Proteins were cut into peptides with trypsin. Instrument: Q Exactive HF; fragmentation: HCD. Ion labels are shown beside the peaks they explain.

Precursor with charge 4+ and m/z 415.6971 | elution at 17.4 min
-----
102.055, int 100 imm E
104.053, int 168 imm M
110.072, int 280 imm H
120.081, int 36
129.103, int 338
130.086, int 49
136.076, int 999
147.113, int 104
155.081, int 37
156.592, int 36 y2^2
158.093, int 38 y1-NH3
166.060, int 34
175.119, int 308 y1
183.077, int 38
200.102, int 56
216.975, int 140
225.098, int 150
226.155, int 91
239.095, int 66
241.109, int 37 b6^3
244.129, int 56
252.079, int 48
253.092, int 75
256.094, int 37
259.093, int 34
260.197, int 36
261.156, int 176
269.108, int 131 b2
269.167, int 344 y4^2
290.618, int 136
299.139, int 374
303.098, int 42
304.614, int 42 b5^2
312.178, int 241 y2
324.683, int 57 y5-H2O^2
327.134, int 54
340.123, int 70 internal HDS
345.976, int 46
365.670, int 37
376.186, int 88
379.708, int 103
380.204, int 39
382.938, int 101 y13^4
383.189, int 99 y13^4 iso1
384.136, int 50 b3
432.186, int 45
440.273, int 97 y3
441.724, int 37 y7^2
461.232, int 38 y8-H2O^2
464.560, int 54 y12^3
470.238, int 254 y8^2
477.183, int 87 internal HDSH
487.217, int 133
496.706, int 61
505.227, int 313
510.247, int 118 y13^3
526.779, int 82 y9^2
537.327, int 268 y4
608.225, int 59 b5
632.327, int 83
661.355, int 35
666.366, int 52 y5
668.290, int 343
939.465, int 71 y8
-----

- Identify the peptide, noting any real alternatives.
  {"MHDSHLGSEEPKHR": "firm"}